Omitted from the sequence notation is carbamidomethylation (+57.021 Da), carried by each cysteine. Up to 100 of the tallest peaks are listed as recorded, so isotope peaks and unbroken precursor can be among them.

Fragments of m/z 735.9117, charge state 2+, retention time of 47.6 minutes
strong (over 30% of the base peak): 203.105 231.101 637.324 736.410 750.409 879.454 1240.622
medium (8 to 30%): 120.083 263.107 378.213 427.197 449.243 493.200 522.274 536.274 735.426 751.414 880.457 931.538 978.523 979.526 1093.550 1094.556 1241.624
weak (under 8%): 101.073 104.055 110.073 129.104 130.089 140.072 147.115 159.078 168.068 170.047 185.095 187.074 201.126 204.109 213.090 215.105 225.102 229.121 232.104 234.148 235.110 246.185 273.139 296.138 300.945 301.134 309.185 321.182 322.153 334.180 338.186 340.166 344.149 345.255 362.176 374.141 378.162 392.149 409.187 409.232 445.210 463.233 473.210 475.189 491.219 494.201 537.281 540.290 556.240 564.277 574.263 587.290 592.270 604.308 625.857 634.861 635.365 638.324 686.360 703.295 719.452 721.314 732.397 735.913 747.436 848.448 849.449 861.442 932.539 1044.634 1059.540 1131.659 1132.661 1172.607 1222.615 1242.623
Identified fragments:
* 147.115 = y1+ +K
* 246.185 = y2+ +V
* 345.255 = y3+ +V
* 719.452 = y7+
* 931.538 = y9+ +PD
* 1044.634 = y10+ +I
* 1131.659 = y11+ +S
* 634.861 = y12++ +H
* 203.105 = b2+ +TT
* 340.166 = b3+ +H
* 427.197 = b4+ +S
* 540.290 = b5+ +I
* 129.104 = y1-H2O+
* 130.089 = y1-NH3+
* 409.232 = y8-NH3++
* 625.857 = y12-H2O++
* 185.095 = b2-H2O+
* 322.153 = b3-H2O+
* 409.187 = b4-H2O+
* 522.274 = b5-H2O+
* 735.913 = precursor++
* 338.186 = int HSI
* 587.290 = int PDAFGV
* 110.073 = Imm-H
* 120.083 = Imm-F
* 204.109 = b2+ M+1
* 635.365 = y12++ M+1
* 932.539 = y9+ M+1
* 1132.661 = y11+ M+1
Putative peptide: TTHSIPDAFGVVVK (very high)
Modifications: none | Chemical formula: C67H107N17O20 | Monoisotopic mass: 1469.7878 Da | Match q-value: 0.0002 | Source protein: Ribonuclease J (rnjA, A0A1D2KE14) | Protein positions: 140-153 | Taxon: Brochothrix thermosphacta | Measured neutral mass: 1469.809 Da | Order taken from the database: P6-D7, A8-V11
Likely also present: TEFDVELTSAGSSK, 2+, precursor 735.86. Ions: b2+ 231.101, y2+ 234.148, y3+ 321.182, y5+ 449.243, b4+ 493.200, y6+ 536.274, b5+ 592.270, y7+ 637.324, b6+ 721.314, y8+ 750.409, y9+ 879.454, y10+ 978.523, y11+ 1093.550, y12+ 1240.622

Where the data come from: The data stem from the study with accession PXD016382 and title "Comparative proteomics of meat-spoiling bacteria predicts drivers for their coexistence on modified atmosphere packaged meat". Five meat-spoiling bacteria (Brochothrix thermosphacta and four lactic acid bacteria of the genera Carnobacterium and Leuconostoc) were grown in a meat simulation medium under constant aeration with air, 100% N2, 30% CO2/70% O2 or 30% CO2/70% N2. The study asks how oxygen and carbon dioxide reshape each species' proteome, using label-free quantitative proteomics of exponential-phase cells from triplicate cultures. The sample: material: bacterial cells; medium: meat simulation medium; time: exponential growth phase. The proteins had been digested by trypsin. For these measurements the instrument was Q Exactive HF-X and fragmentation was done by HCD.